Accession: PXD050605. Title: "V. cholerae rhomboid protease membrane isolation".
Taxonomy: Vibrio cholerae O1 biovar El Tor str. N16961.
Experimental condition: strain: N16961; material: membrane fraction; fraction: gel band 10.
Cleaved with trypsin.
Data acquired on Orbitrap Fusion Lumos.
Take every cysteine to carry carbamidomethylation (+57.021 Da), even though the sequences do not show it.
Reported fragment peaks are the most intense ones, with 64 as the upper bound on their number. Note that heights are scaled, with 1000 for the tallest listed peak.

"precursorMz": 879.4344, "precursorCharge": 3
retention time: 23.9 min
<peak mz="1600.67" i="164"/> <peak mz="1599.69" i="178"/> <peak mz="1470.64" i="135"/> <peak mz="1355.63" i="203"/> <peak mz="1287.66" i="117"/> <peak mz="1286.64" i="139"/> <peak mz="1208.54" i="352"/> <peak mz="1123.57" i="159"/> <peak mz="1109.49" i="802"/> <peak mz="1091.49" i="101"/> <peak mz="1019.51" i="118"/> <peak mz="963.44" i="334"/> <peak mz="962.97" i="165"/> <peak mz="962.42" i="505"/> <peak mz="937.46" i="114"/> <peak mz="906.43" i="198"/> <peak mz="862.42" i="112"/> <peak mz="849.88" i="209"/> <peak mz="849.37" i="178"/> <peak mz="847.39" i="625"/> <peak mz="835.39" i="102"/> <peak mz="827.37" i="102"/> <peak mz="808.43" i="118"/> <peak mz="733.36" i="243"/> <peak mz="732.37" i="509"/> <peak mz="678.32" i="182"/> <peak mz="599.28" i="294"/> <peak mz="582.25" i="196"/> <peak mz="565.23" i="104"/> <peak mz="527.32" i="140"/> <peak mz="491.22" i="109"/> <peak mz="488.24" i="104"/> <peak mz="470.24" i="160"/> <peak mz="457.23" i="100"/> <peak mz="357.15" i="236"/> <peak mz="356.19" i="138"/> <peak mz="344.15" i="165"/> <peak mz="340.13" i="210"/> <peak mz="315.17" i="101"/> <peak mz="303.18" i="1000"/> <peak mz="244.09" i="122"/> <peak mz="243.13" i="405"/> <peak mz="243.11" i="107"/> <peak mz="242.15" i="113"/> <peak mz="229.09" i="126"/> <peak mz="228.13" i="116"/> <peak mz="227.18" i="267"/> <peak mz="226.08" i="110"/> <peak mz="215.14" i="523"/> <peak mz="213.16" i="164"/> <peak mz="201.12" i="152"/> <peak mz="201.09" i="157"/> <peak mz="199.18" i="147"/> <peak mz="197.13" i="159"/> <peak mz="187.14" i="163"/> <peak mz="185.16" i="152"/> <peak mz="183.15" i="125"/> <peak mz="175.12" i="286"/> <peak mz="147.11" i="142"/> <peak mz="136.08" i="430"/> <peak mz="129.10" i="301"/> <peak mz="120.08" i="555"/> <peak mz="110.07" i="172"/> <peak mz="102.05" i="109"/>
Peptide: IENNQLILVEDFVFDDGEKDQR (confident)
Modifications: none | Formula: C115H178N30O41 | Error: +1.8 ppm | Intensity explained: 70% | Cleavages seen: 15 of 21 | Species: Vibrio cholerae | Precursor neutral mass: 2635.281 Da
Fragment annotation: immonium E = 102.05, immonium F = 120.08, y1 = 175.12, int LV-28 = 185.16, int LI-28 = 199.18, int LV = 213.16, a2 = 215.14, int EN-18 = 226.08, int LI = 227.18, int NN = 229.09, int QL = 242.15, int NQ = 243.11, b2 = 243.13, int EN = 244.09, y2 = 303.18, int GEK = 315.17, int VED = 344.15, int NQL = 356.19, int NNQ = 357.15, int LVED = 457.23, int NNQL = 470.24, int VEDF = 491.22, b5-17 = 582.25, b5 = 599.28, y11^2+ = 678.32, y6 = 732.37, b7-17 = 808.43, y7 = 847.39, y14^2+ = 849.88, y15^2+ = 906.43, y8 = 962.42, y16^2+ = 962.97, y17^2+ = 1019.51, y9-18 = 1091.49, y9 = 1109.49, y10 = 1208.54, y11 = 1355.63, y12 = 1470.64, y13 = 1599.69